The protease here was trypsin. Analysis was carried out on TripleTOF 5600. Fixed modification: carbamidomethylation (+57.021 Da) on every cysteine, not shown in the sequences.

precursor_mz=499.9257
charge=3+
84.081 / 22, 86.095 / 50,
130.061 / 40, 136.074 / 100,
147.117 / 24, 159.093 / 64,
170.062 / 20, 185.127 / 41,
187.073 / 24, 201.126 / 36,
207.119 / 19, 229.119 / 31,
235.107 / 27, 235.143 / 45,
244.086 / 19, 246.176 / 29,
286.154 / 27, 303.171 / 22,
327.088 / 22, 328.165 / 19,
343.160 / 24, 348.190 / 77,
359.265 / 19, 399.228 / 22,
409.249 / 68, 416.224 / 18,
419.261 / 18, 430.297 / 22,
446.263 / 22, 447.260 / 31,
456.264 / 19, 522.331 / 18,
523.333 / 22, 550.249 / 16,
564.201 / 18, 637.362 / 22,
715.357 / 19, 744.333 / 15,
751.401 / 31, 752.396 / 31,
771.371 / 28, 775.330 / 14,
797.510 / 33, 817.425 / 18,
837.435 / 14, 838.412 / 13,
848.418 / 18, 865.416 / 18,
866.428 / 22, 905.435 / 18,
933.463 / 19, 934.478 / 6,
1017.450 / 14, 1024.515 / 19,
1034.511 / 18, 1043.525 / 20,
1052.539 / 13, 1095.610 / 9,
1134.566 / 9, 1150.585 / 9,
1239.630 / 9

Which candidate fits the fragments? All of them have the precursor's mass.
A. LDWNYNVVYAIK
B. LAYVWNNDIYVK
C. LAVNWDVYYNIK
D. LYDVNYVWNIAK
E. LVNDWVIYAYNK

B, LAYVWNNDIYVK.

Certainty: 0.99
Fragment matches:
* 136.074 = immonium Y
* 348.190 = b3
* 409.249 = y3
* 159.093 = immonium W
* 86.095 = immonium L/I
* 185.127 = b2
* 447.260 = b4
* 751.401 = y6
* 246.176 = y2
* 343.160 = internal NDI
* 84.081 = immonium K-NH3
* 637.362 = y5
* 522.331 = y4
* 848.418 = y7-NH3
* 1034.511 = y8-NH3
* 1150.585 = y9